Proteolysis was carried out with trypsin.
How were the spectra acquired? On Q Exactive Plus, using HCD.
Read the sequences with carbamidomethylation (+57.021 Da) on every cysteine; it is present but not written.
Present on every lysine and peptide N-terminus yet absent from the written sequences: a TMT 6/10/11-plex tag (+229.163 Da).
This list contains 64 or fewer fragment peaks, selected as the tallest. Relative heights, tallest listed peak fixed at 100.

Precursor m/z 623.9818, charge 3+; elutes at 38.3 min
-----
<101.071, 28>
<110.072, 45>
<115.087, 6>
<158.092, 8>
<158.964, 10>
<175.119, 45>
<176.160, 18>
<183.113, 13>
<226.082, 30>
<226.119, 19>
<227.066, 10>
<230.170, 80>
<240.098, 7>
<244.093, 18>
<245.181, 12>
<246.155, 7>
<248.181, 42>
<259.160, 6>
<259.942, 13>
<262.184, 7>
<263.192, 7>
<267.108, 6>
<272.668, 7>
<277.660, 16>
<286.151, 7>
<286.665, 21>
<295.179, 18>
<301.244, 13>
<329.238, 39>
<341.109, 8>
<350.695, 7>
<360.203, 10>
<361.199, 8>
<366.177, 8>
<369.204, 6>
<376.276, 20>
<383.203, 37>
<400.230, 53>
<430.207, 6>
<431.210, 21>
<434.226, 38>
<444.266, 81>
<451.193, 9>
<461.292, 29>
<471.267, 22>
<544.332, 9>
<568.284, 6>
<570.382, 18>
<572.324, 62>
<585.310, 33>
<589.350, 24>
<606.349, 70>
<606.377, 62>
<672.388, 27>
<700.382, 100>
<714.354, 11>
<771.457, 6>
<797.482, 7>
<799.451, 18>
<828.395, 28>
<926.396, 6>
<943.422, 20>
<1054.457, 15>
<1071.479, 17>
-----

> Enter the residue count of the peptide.
Residues: 14.

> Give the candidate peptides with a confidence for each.
* VDQQVQDNENAPQR: 90%

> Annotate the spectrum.
101.07 [immonium Q]; 158.09 [y1-NH3+]; 175.12 [y1+]; 226.12 [internal PQ]; 230.17 [intact tag]; 244.09 [internal DQ]; 286.15 [y2-NH3+]; 301.24 [a1+]; 329.24 [b1+]; 383.20 [y3-NH3+]; 400.23 [y3+]; 444.27 [b2+]; 471.27 [y4+]; 544.33 [a3+]; 568.28 [y5-NH3+]; 572.32 [b3+]; 585.31 [y5+]; 672.39 [a4+]; 700.38 [b4+]; 714.35 [y6+]; 771.46 [a5+]; 799.45 [b5+]; 828.40 [y7+]; 926.40 [y8-NH3+]; 943.42 [y8+]; 1054.46 [y9-NH3+]; 1071.48 [y9+]

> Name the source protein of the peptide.
Proliferation marker protein Ki-67 (Mki67, E9PVX6), residues 854 to 867.

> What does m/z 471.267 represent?
mz=471.267; ion=y4+; description=the last 4 residues (APQR), charge 1+